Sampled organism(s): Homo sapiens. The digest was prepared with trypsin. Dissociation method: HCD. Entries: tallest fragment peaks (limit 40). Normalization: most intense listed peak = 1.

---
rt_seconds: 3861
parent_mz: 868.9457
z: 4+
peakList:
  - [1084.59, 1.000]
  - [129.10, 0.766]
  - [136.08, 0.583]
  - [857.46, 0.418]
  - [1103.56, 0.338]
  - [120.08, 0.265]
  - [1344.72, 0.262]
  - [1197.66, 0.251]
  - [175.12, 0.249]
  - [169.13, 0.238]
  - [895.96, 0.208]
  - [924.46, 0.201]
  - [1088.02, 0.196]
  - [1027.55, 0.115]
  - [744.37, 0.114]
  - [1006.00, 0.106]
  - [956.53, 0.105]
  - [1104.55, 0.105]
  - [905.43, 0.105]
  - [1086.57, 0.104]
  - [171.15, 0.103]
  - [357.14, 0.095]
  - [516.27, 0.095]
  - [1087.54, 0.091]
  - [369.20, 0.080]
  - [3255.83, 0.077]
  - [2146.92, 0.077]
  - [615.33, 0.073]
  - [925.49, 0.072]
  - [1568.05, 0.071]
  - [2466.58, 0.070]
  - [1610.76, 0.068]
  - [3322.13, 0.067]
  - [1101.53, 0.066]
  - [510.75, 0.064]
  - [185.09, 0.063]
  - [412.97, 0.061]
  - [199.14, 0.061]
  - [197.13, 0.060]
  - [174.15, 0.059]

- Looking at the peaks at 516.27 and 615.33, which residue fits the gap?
  The separation is 99.06, consistent with valine (V) at residue mass 99.07.

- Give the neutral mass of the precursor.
  3471.754 Da = 4 × (m/z − 1.00728).

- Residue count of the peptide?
  31 residues.

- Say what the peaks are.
  175.12 (y1 +R); 369.20 (y3 +GH); 516.27 (y4 +F); 615.33 (y5 +V); 744.37 (y6 +E); 857.46 (y7 +I); 956.53 (y8 +V); 1027.55 (y9 +A); 1084.59 (y10 +G); 1197.66 (y11 +I); 1344.72 (y12 +F); 895.96 (y16++); 924.46 (y17++ +G); 1006.00 (y18++ +Y); 1087.54 (y19++ +Y); 199.14 (b2 +VV); 1103.56 (b10); 171.15 (a2); 169.13 (internal PV-CO); 185.09 (internal PS); 197.13 (internal PV); 357.14 (internal GPSD); 120.08 (immonium F); 136.08 (immonium Y)

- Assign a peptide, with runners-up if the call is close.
  VVKPYSTVDNPVYYGPSDFFIGAVIEVFGHR, probability 0.99